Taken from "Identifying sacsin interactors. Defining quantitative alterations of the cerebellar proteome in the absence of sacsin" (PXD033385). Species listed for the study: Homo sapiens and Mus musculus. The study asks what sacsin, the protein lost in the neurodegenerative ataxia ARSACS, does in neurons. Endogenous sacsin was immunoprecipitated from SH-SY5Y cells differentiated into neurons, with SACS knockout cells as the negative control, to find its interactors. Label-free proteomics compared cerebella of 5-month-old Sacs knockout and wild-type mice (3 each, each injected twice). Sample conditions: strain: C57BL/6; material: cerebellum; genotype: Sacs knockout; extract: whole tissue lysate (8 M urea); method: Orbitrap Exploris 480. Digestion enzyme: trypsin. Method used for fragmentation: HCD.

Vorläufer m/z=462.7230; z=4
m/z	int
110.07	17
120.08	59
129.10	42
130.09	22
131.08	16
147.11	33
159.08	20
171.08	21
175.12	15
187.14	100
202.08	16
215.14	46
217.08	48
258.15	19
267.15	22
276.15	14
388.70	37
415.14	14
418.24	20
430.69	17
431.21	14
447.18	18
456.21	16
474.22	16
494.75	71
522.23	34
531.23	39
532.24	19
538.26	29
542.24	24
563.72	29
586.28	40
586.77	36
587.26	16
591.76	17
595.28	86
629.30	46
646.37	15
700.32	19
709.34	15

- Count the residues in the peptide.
  It contains 16 residues.

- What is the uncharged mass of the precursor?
  1846.863 Da, from (m/z − 1.00728) × 4.

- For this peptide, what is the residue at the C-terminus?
  It is lysine (K).

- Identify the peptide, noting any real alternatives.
  TLTDEVNSPDSDRRDK
P(correct): 99%

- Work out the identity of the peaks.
  187.14 → a2
595.28 → y10^2
494.75 → y8^2
217.08 → int TD
215.14 → b2
129.10 → y1-H2O
586.28 → y10-H2O^2
388.70 → y6^2
586.77 → y10-NH3^2
147.11 → y1
538.26 → y9^2
542.24 → b5-H2O
130.09 → y1-NH3
418.24 → y3
202.08 → int NS
709.34 → y12^2
431.21 → b4

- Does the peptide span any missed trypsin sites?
  No cut occurred after R13 and R14, so the count is 2.

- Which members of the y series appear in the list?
  y1, y3, y6, y8, y9, y10 and y12.

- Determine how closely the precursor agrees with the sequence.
  The error is -1.5 ppm, given a calculated m/z of 462.7237.

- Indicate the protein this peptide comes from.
  SWI/SNF complex subunit SMARCC2 (SMARCC2, Q8TAQ2, Homo sapiens), residues 276 to 291 (not unique: other genes encoding it, 1).